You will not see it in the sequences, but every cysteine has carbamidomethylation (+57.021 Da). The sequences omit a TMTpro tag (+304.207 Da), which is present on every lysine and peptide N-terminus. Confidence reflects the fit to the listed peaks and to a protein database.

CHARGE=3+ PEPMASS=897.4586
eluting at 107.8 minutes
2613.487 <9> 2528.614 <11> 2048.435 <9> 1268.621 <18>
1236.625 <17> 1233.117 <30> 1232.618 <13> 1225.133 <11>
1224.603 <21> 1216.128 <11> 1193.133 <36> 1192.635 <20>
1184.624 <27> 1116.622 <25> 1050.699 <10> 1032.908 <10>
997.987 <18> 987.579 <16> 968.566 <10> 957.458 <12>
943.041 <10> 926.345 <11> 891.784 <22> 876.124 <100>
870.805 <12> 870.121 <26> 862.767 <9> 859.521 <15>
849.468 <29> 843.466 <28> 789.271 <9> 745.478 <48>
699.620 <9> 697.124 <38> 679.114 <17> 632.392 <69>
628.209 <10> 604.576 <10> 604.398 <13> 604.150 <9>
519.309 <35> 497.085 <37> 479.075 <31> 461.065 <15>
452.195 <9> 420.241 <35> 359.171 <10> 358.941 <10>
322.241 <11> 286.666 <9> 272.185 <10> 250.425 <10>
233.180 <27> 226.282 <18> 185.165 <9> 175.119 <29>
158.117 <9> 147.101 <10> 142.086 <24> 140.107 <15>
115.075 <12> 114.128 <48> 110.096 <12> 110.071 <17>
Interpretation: DVIINQEGEY[Phospho]IKMFM[Oxidation]R
Estimated probability: 85%
Alternatives: DVIINQEGEY[Phospho]IKM[Oxidation]FMR (15%)
Positional isomers that this scan does not fully resolve.
Molecular formula: C104[13C]14H191N24[15N]4O36PS2
Calculated mass: 2689.3506 Da
Precursor error: +1.3 ppm
Explained intensity: 33%
Cleavages seen: 8 of 15
Taxon: Homo sapiens
Order not fixed by the main ion series: G8-M15
Peaks accounted for under the best match: 876.12 precursor-CH4SO+++; 632.39 b3; 745.48 b4; 420.24 b1; 519.31 b2; 175.12 y1; 1116.62 b7; 891.78 precursor-NH3+++; 987.58 b6; 859.52 b5; 604.40 a3; 968.57 y5-CH4SO; 452.20 y3-NH3

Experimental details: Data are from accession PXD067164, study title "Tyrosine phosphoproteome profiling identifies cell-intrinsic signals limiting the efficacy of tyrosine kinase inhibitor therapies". Source organism: Homo sapiens. Experimental condition: material: cultured cancer cells; medium: RPMI-1640 with 10% FBS; extract: phosphotyrosine peptide immunoprecipitation then Fe-NTA enrichment. For digestion, trypsin was used. Fragmentation was carried out by HCD, with Orbitrap Exploris 480 as the instrument.